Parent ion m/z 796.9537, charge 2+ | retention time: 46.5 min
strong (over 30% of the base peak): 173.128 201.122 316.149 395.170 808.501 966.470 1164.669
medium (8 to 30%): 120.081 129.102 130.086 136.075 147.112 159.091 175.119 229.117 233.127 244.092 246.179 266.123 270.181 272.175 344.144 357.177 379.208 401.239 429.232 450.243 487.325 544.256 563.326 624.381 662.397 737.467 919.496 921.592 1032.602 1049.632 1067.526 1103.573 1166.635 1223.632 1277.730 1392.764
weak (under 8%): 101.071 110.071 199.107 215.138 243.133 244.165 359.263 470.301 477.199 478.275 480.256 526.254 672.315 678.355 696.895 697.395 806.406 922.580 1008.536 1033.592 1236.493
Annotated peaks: 147.112 -> y1 +K, 246.179 -> y2 +V, 359.263 -> y3 +L, 487.325 -> y4 +Q, 624.381 -> y5 +H, 737.467 -> y6 +L, 808.501 -> y7 +A, 921.592 -> y8 +I, 1049.632 -> y9 +Q, 1164.669 -> y10 +D, 1392.764 -> y12 +DI, 696.895 -> y12^2, 201.122 -> b2 +SL, 316.149 -> b3 +D, 429.232 -> b4 +I, 544.256 -> b5 +D, 672.315 -> b6 +Q, 129.102 -> y1-H2O, 130.086 -> y1-NH3, 470.301 -> y4-NH3, 1032.602 -> y9-NH3, 526.254 -> b5-H2O, 173.128 -> a2, 401.239 -> a4, 229.117 -> internal LD, 244.092 -> internal DQ, 266.123 -> internal HQ, 344.144 -> internal DID, 357.177 -> internal IDQ, 379.208 -> internal LHQ, 450.243 -> internal ALHQ, 478.275 -> internal HQLV, 101.071 -> immonium Q, 110.071 -> immonium H, 697.395 -> y12^2 iso1
Candidates, best first:
#1 SLDIDQIALHQLVK (high, 99%)
Modified residues: none; Chemical formula: C71H121N19O22; Mass error: -0.3 ppm; Explained intensity: 68%; Cleavages seen: 12 of 13; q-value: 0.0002

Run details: The protease used was trypsin. The measurements were made on Q Exactive HF.